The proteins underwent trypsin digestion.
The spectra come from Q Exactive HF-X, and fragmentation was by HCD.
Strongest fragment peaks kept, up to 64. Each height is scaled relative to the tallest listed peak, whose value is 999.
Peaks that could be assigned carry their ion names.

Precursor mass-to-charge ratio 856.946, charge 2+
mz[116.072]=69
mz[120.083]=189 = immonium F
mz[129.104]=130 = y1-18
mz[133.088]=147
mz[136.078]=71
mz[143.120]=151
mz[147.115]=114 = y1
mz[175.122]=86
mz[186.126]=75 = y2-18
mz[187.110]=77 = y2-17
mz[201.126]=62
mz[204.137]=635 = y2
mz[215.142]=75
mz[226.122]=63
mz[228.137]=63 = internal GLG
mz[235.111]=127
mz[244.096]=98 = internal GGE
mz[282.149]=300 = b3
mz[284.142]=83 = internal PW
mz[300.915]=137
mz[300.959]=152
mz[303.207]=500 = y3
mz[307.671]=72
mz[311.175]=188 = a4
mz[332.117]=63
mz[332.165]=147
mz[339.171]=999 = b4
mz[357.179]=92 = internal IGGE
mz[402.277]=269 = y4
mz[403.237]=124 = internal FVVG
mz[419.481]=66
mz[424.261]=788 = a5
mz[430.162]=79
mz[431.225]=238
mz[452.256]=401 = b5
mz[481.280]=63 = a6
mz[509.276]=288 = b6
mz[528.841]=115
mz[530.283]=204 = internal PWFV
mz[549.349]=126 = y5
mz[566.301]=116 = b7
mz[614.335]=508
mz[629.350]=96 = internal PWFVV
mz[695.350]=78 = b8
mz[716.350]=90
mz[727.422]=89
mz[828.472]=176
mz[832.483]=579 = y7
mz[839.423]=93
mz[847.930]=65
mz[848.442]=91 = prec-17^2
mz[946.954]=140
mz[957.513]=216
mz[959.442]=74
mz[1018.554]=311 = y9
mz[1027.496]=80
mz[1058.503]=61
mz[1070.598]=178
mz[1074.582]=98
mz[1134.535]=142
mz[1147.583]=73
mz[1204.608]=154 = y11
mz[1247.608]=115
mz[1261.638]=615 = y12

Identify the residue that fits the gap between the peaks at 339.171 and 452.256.
The step is 113.085; leucine or isoleucine (L/I) has residue mass 113.084 and matches it.

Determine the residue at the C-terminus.
Lysine, i.e. K.

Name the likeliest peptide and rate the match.
(pyro)-QGLGIGGEGEPWFVVGK (0.99)

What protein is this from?
tRNA-specific 2-thiouridylase MnmA (mnmA, A0A1D2KJ03, Brochothrix thermosphacta), residues 247 to 263.

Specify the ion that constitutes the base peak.
m/z 339.171 = b4; the first 4 residues (QGLG), charge 1+.

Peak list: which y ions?
y1, y2, y3, y4, y5, y7, y9, y11 and y12.

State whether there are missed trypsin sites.
No missed cleavages.